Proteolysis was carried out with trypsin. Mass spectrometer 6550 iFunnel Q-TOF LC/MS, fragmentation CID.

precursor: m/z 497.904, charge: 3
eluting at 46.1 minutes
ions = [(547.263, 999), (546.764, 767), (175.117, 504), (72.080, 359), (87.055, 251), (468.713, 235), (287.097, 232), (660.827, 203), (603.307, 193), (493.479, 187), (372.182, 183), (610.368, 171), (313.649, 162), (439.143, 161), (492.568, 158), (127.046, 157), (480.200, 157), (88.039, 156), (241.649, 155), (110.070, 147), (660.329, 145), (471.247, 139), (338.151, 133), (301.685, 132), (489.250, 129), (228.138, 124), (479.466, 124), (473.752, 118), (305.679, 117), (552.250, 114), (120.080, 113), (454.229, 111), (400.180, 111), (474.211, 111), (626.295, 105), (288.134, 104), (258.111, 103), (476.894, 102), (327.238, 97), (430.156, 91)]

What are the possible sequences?
GDNIVGYFHANER 0.99

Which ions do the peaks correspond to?
ion	m/z
y9^2 iso1	547.263
y9^2	546.764
y1	175.117
imm V	72.080
imm N	87.055
y7^2	468.713
b3	287.097
y11^2 iso1	660.827
y10^2	603.307
y5^2	313.649
imm D	88.039
imm H	110.070
y11^2	660.329
y4	489.250
imm F	120.080
b4	400.180
y5	626.295

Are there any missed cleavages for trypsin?
Zero missed sites.

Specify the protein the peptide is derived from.
MPN domain-containing protein (L484_014870, W9S237, Morus notabilis), residues 79 to 91.